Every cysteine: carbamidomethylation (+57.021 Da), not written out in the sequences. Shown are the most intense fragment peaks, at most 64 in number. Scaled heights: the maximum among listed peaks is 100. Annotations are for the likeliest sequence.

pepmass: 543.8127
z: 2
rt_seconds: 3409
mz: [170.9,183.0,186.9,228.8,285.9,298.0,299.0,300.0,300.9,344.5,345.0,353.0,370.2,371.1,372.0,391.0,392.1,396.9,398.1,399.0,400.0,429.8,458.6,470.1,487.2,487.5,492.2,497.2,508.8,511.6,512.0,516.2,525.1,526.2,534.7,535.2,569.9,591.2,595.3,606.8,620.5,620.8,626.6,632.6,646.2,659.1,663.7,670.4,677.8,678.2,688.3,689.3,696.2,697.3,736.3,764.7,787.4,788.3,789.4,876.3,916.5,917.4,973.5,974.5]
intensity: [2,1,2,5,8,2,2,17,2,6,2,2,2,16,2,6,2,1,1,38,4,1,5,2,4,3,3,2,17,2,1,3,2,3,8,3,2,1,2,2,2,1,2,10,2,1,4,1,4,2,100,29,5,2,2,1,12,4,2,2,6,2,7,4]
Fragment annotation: 391.0 is y3 | 492.2 is y4 | 688.3 is y6 | 787.4 is y7 | 916.5 is y8 | 458.6 is y8++ | 973.5 is y9 | 487.2 is y9++ | 170.9 is b2 | 300.0 is b3 | 399.0 is b4 | 595.3 is b6 | 696.2 is b7 | 371.1 is a4 | 534.7 is prec-H2O++ | 392.1 is y3 13C | 400.0 is b4 13C | 689.3 is y6 13C | 697.3 is b7 13C | 788.3 is y7 13C | 917.4 is y8 13C | 974.5 is y9 13C
Top candidate: IGEVPVTPFK (high)
Modified residues: none; Molecular formula: C52H83N11O14; Precursor mass error: -1.1 ppm; Cleavages seen: 6 of 9

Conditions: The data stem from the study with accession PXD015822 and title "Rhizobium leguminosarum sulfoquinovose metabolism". Taxonomy: Rhizobium cf. leguminosarum. Recorded for this sample: material: whole cell lysate; treatment: sulfoquinovose. Enzymatic digestion was performed using trypsin. Fragmentation by CID; spectra measured on LTQ Orbitrap Elite. Low-resolution MS/MS; allow 0.5 m/z on fragment masses.